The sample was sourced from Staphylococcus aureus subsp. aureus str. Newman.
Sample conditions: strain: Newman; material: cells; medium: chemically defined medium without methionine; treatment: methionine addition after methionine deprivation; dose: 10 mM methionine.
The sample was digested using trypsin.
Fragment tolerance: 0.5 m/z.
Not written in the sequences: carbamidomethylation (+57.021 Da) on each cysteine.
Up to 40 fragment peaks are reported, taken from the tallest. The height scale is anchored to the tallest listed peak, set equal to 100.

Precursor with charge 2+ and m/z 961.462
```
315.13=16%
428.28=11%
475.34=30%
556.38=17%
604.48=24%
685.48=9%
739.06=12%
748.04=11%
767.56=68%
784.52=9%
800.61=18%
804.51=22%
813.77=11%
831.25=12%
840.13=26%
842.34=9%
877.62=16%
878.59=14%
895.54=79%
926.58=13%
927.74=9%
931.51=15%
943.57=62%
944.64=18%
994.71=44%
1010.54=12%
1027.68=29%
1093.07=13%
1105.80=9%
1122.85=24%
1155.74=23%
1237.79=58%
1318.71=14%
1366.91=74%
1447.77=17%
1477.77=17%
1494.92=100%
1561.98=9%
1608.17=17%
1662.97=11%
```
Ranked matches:
1) NEAIQEDQVQYENTLK 99%
Calculated mass: 1920.9065 Da
Intensity explained: 83%
Cleavages seen: 13 of 15
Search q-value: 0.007
Residues the ladder does not order: N1-E2, L15-K16
Fragment assignments:
```
315.13=16% "b3+"
428.28=11% "b4+"
475.34=30% "y4+"
556.38=17% "b5+"
604.48=24% "y5+"
685.48=9% "b6+"
739.06=12% "y12-H2O++"
748.04=11% "y12++"
767.56=68% "y6+"
784.52=9% "n/a"
800.61=18% "b7+"
804.51=22% "y13++"
813.77=11% "n/a"
831.25=12% "y14-H2O++"
840.13=26% "y14++"
842.34=9% "n/a"
877.62=16% "y7-H2O+"
878.59=14% "n/a"
895.54=79% "y7+"
926.58=13% "n/a"
927.74=9% "n/a"
931.51=15% "n/a"
943.57=62% "n/a"
944.64=18% "n/a"
994.71=44% "y8+"
1010.54=12% "b9-NH3+"
1027.68=29% "b9+"
1093.07=13% "n/a"
1105.80=9% "y9-NH3+"
1122.85=24% "y9+"
1155.74=23% "b10+"
1237.79=58% "y10+"
1318.71=14% "b11+"
1366.91=74% "y11+"
1447.77=17% "b12+"
1477.77=17% "y12-NH3+"
1494.92=100% "y12+"
1561.98=9% "b13+"
1608.17=17% "y13+"
1662.97=11% "b14+"
```